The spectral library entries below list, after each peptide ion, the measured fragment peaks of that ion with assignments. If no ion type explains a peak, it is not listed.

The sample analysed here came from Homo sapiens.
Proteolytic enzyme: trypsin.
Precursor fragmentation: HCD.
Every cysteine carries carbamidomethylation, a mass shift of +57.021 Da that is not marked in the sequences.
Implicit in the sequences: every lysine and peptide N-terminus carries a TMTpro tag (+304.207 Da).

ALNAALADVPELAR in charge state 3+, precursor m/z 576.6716
157.13 / 9.3% [AL-CO internal]
158.09 / 4.7% [y1-NH3+]
175.12 / 23.3% [y1+]
185.13 / 9.1% [AL internal]
199.11 / 6.4% [PE-CO internal]
227.10 / 18.4% [PE internal]
293.17 / 8.5% [y5++]
300.16 / 11.2% [LAD internal]
305.22 / 4.7% [tag ion]
340.19 / 12.0% [PEL internal]
342.21 / 4.6% [y3-NH3+]
359.24 / 13.9% [y3+]
376.25 / 23.9% [b1+]
411.22 / 4.8% [PELA internal]
488.28 / 5.7% [y4+]
489.34 / 26.6% [b2+]
568.31 / 11.0% [y5-NH3+]
585.33 / 74.8% [y5+]
603.38 / 100.0% [b3+]
646.42 / 8.2% [a4+]
674.42 / 68.0% [b4+]
684.40 / 58.1% [y6+]
717.46 / 7.0% [a5+]
728.43 / 5.0% [b5-NH3+]
745.45 / 81.2% [b5+]
799.43 / 36.9% [y7+]
870.47 / 39.6% [y8+]
983.55 / 19.4% [y9+]
1044.60 / 4.7% [b8+]
Confidence: 0.99

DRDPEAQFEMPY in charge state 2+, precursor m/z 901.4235
120.08 / 14.6% [imm F]
227.10 / 5.0% [PE internal]
279.13 / 100.0% [y2+]
305.22 / 6.2% [tag ion]
410.18 / 8.4% [y3+]
420.24 / 5.8% [b1+]
494.75 / 5.6% [b6++]
558.78 / 43.8% [b7++]
632.32 / 31.0% [b8++]
674.34 / 13.2% [b3-NH3+]
691.37 / 23.1% [b3+]
696.84 / 84.7% [b9++]
762.36 / 6.6% [b10++]
917.46 / 7.0% [b5+]
988.50 / 5.8% [b6+]
1088.57 / 4.6% [a7+]
1116.56 / 12.3% [b7+]
1263.63 / 4.9% [b8+]
1364.68 / 28.8% [a9+]
1392.67 / 34.1% [b9+]
1495.72 / 23.7% [a10+]
1523.71 / 9.6% [b10+]
Confidence: 0.99

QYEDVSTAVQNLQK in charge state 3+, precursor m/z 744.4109
136.08 / 9.9% [imm Y]
187.11 / 5.2% [VS internal]
228.13 / 7.6% [VQ internal]
243.11 / 6.1% [QN internal]
305.22 / 14.6% [tag ion]
408.14 / 6.0% [YED internal]
433.27 / 28.1% [b1+]
451.32 / 49.8% [y1+]
561.37 / 6.1% [y2-H2O+]
562.35 / 16.1% [y2-NH3+]
579.38 / 34.5% [y2+]
596.34 / 16.8% [b2+]
692.46 / 17.0% [y3+]
725.38 / 16.8% [b3+]
789.48 / 4.9% [y4-NH3+]
806.51 / 14.6% [y4+]
840.41 / 100.0% [b4+]
917.54 / 9.0% [y5-NH3+]
934.57 / 7.7% [y5+]
939.47 / 24.1% [b5+]
1008.50 / 11.3% [b6-H2O+]
1026.51 / 11.0% [b6+]
1109.54 / 10.5% [b7-H2O+]
1127.56 / 6.4% [b7+]
1180.58 / 7.8% [b8-H2O+]
1198.59 / 11.4% [b8+]
Confidence: 0.99

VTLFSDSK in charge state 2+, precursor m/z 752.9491
120.08 / 23.4% [imm F]
305.21 / 73.6% [tag ion]
376.29 / 62.6% [a1+]
404.28 / 84.2% [b1+]
451.32 / 42.3% [y1+]
505.33 / 77.8% [b2+]
538.35 / 100.0% [y2+]
600.40 / 20.8% [b3-H2O+]
618.41 / 64.2% [b3+]
653.38 / 19.8% [y3+]
737.49 / 22.2% [a4+]
740.41 / 60.3% [y4+]
765.48 / 53.3% [b4+]
887.48 / 44.7% [y5+]
967.54 / 56.1% [b6+]
1000.57 / 22.4% [y6+]
1054.58 / 17.3% [b7+]
1101.61 / 43.7% [y7+]
Confidence: 0.99

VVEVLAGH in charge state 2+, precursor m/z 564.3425
110.07 / 60.8% [imm H]
156.08 / 100.0% [y1+]
195.09 / 13.8% [y2-H2O+]
213.10 / 46.8% [y2+]
229.12 / 2.4% [VE internal]
266.13 / 2.4% [y3-H2O+]
284.14 / 16.0% [y3+]
305.22 / 9.3% [tag ion]
376.29 / 7.9% [a1+]
397.22 / 5.6% [y4+]
404.28 / 23.0% [b1+]
496.29 / 1.8% [y5+]
503.35 / 17.4% [b2+]
604.40 / 6.5% [a3+]
632.40 / 68.8% [b3+]
703.47 / 7.3% [a4+]
731.46 / 54.9% [b4+]
816.55 / 2.6% [a5+]
844.55 / 20.9% [b5+]
915.58 / 8.1% [b6+]
972.61 / 4.4% [b7+]
Confidence: 0.99